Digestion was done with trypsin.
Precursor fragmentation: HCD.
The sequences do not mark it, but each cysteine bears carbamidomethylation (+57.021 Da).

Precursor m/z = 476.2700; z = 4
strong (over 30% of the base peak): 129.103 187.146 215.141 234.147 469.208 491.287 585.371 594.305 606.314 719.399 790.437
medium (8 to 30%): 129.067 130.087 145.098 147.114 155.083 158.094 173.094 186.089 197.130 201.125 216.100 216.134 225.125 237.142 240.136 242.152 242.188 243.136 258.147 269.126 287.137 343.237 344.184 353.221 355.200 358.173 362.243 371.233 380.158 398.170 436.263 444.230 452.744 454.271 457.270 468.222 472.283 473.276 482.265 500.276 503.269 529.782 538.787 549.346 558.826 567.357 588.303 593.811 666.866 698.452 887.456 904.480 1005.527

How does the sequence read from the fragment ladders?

With a charge of 4+, the precursor at m/z 476.2700 amounts to 1901.051 Da as a neutral molecule.

y series, C-terminal residue first, counted from water plus a proton (19.018):
y1 147.114: +128.096 = K
y2 234.147: +87.033 = S
y3 362.243: +128.096 = K
y4 491.287: +129.044 = E
y5 606.314: +115.027 = D
y6 719.399: +113.085 = L/I
y7 790.437: +71.038 = A
y8 904.480: +114.043 = N
y9 1005.527: +101.047 = T
Intact peptide (MH+) less the final y ion: 896.53 = a stretch of undetermined residues

b series, reading in from the N-terminus, initial value a proton (1.007):
b2 242.188: +241.181 = a gap (could be K + L/I, in either order)
b3 343.237: +101.049 = T
b5 585.371: +242.134 = a gap (could be E + L/I, or K + N, in either order)
b6 698.452: +113.081 = L/I

Given the precursor mass, the b ion at 698.452 and the y ion at 1005.527 break bonds that are 199.09 apart: a gap (could be A + Q, in either order)

Putting the steps together: {241.181}T{242.134}L{199.09}TNALDEKSK. This is not a full sequence. Any L could be I.

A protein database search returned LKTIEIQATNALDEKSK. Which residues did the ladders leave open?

The gap of 241.181 is LK, calculated 241.179.
The gap of 242.134 is IE, calculated 242.127.
The gap of 199.09 is QA, calculated 199.096.
Its calculated mass is 1901.047 Da, and the precursor gives 1901.051.

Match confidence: 0.90
Labelled peaks:
ion	m/z
y1	147.11
y2	234.15
y3	362.24
y4	491.29
y5	606.31
y6	719.40
y7	790.44
y8	904.48
y8++	452.74
y9	1005.53
y9++	503.27
y10++	538.79
b2	242.19
b3	343.24
b5	585.37
b6	698.45
y1-H2O	129.10
y1-NH3	130.09
y2-H2O	216.13
y4-H2O	473.28
y4-H2O++	237.14
y5-H2O	588.30
y8-NH3	887.46
y8-NH3++	444.23
y10-H2O++	529.78
y11-H2O++	593.81
y11-NH3++	594.31
b5-H2O	567.36
internal-AT-CO	145.10
internal-AT-H2O	155.08
internal-NA-CO	158.09
internal-AT	173.09
internal-NA	186.09
internal-TI-CO	187.15
internal-TI-H2O	197.13
internal-TI	215.14
internal-TN	216.10
internal-IE-H2O	225.13
internal-EK-H2O	240.14
internal-IQ	242.15
internal-IE	243.14
internal-EK	258.15
internal-ATN-H2O	269.13
internal-ATN	287.14
internal-TIE	344.18
internal-ATNA	358.17
internal-TIEI	457.27
internal-KTIE	472.28